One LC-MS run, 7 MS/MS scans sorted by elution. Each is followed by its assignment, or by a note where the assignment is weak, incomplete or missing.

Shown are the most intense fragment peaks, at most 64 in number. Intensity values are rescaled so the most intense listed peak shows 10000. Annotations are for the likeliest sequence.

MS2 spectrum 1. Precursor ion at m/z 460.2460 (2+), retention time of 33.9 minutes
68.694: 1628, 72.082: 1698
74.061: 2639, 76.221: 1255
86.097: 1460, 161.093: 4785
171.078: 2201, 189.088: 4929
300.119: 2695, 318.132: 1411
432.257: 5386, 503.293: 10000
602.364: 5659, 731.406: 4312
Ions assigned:
503.293  y5
602.364  y6
432.257  y4
189.088  b2
161.093  a2
731.406  y7
300.119  b3-18
74.061  a1
171.078  b2-18
72.082  immonium V
86.097  immonium L/I
318.132  b3
Best hit: TSEVASGLR (prob. 99%)
Modified residues: none
Precursor mass error: +0.4 ppm
Bond coverage: 4 of 8

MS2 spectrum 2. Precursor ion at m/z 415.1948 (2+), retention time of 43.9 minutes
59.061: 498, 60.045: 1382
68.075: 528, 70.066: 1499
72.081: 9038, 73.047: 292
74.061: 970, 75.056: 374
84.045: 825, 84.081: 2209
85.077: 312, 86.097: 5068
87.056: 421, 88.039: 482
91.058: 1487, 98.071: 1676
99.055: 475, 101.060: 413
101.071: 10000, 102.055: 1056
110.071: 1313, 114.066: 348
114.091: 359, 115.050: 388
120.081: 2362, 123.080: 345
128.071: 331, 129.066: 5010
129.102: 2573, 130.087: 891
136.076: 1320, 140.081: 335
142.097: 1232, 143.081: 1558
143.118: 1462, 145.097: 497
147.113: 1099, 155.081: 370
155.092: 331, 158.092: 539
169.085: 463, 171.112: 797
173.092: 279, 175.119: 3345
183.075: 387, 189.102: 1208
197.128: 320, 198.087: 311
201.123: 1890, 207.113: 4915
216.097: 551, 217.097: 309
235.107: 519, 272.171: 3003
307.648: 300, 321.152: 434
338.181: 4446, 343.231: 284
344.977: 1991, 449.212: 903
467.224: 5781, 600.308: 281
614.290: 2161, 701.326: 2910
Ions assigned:
101.071  a2
467.224  y3
129.066  b2
207.113  internal SF-28
338.181  y2
175.119  y1
701.326  y5
120.081  immonium F
614.290  y4
60.045  immonium S
136.076  immonium Y
102.055  immonium E
449.212  y3-18
84.045  immonium E-18
216.097  b3
158.092  y1-17
235.107  internal SF
321.152  y2-17
198.087  b3-18
217.097  internal SF-18
307.648  y4^2+
Best hit: GASFEYR (prob. 99%)
Modified residues: none
Precursor mass error: -1.9 ppm
Bond coverage: 5 of 6

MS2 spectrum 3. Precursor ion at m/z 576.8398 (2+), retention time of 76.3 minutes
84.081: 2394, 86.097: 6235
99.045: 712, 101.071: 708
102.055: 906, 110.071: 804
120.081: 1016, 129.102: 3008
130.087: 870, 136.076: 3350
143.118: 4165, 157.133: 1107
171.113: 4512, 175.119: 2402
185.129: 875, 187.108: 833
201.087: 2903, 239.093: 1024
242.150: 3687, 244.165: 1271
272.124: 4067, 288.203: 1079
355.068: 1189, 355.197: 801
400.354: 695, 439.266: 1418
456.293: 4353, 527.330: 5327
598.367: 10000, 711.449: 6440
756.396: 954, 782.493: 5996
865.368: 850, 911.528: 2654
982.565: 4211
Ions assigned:
598.367  y6
711.449  y7
86.097  immonium L/I
782.493  y8
527.330  y5
171.113  b2
456.293  y4
982.565  y10
143.118  a2
272.124  internal AEA
242.150  b3
201.087  internal AE
911.528  y9
175.119  y1
439.266  y4-17
157.133  internal AL-28
288.203  y2
102.055  immonium E
185.129  internal AL
Best hit: AVAEALAAPALR (prob. 99%)
Modified residues: none
Precursor mass error: -1.0 ppm
Bond coverage: 9 of 11

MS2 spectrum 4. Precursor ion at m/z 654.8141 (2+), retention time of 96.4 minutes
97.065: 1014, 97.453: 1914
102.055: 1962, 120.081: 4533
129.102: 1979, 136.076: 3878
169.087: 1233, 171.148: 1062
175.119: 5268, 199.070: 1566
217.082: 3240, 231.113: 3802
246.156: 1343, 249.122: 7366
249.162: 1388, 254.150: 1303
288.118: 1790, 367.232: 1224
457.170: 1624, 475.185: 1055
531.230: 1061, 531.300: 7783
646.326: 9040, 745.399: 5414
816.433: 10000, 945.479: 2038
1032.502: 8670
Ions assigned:
816.433  y7
646.326  y5
1032.502  y9
531.300  y4
249.122  a2
745.399  y6
175.119  y1
120.081  immonium F
217.082  internal SE
945.479  y8
102.055  a1
288.118  internal SEA
199.070  internal SE-18
246.156  y2
475.185  b4-18
Best hit: EFSEAVDWVAR (prob. 99%)
Modified residues: none
Precursor mass error: -0.7 ppm
Bond coverage: 8 of 10

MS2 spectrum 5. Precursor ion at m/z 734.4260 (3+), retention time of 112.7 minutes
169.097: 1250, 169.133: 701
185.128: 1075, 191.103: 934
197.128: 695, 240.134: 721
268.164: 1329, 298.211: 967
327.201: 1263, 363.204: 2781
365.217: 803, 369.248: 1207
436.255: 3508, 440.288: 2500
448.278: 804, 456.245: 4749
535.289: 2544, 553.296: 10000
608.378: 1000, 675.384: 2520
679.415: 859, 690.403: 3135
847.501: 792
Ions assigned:
553.296  y6
456.245  y5
436.255  internal PAPVA
363.204  internal PPPA
535.289  y6-18
440.288  b5
268.164  internal APV
169.097  internal AP
369.248  b4
185.128  b2
608.378  b7
298.211  b3
191.103  y2
679.415  b8
365.217  internal PAPV
847.501  b10
240.134  internal AAP
169.133  internal PV-28
197.128  internal PV
Best hit: ALLAAPAAPAPVAPAPVAVPPPATA (prob. 90%)
Modified residues: none
Precursor mass error: -2.6 ppm
Bond coverage: 10 of 24

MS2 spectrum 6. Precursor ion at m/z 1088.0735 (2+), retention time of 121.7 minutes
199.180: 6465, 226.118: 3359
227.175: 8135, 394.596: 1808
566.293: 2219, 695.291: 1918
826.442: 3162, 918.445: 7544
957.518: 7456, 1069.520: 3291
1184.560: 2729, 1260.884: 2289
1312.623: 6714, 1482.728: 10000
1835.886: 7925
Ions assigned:
1482.728  y12
227.175  b2
1835.886  y15
918.445  y15^2+
1312.623  y10
199.180  a2
226.118  internal PQ
1069.520  y8
826.442  y6
1184.560  y9
566.293  y4
Best hit: LLIPQQGIQDNEFIEVYR (prob. 90%)
Modified residues: none
Precursor mass error: -2.2 ppm
Bond coverage: 8 of 17

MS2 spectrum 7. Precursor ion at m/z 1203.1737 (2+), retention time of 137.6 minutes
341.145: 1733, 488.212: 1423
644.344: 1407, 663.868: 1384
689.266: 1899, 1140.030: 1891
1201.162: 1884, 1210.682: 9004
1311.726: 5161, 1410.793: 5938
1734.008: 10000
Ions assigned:
1734.008  y19
1210.682  y14
1410.793  y16
1311.726  y15
341.145  internal APDG
488.212  internal PDGAF
Best hit: LAPDGAFPLLVTPAGAGLTAAGPSLK (prob. 60%)

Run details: organism=Chlamydomonas reinhardtii. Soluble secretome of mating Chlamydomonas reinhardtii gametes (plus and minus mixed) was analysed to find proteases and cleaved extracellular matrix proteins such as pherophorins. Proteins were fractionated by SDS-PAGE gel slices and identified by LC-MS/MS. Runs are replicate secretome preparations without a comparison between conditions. Peptides were generated by digestion with trypsin. Tandem mass spectra were obtained on Orbitrap Fusion.